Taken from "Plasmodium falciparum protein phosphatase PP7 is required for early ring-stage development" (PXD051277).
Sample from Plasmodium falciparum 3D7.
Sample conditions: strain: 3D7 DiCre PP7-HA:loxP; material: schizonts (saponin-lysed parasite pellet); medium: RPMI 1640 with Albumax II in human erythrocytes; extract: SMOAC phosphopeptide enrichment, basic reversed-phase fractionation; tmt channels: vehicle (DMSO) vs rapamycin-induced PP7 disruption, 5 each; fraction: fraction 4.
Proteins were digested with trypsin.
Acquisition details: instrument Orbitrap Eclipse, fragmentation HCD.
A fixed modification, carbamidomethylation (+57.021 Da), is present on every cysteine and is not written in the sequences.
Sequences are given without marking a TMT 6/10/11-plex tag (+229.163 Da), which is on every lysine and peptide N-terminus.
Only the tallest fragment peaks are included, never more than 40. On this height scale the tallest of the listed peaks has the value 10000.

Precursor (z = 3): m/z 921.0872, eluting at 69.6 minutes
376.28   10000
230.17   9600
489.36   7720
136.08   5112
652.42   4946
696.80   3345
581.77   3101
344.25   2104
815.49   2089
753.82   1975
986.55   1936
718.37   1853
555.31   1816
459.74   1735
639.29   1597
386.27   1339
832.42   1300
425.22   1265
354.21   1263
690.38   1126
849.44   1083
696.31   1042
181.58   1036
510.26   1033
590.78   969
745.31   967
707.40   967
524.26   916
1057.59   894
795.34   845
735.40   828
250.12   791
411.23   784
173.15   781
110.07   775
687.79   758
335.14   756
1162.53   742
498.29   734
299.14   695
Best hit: REGYNS[+79.9663]EDNDNTAGNYYLK - 0.99
Chemical formula: C109[13C]8H176N29[15N]2O44P
Monoisotopic mass: 2760.2434 Da
Error: -1.3 ppm
Matched intensity: 75%
Cleavages seen: 9 of 18
From protein: Polyadenylate-binding protein-interacting protein 1, putative (PF3D7_1107300, Q8IIS9)
Residues: 1064-1082
Measured neutral mass: 2760.240 Da
Peak identities: 136.08 is Y immonium, 230.17 is cleaved tag, 335.14 is int(GYN), 376.28 is y(1), 386.27 is b(1), 425.22 is b(5)^2+, 459.74 is b(6)-H3PO4^2+, 489.36 is y(2), 498.29 is b(2)-NH3, 524.26 is b(7)-H3PO4^2+, 555.31 is b(3)-NH3, 581.77 is b(8)-H3PO4^2+, 652.42 is y(3), 696.31 is b(10)-H3PO4^2+, 707.40 is a(4), 718.37 is b(4)-NH3, 735.40 is b(4), 815.49 is y(4), 832.42 is b(5)-NH3, 849.44 is b(5), 986.55 is y(6), 1057.59 is y(7), 1162.53 is b(8)-H3PO4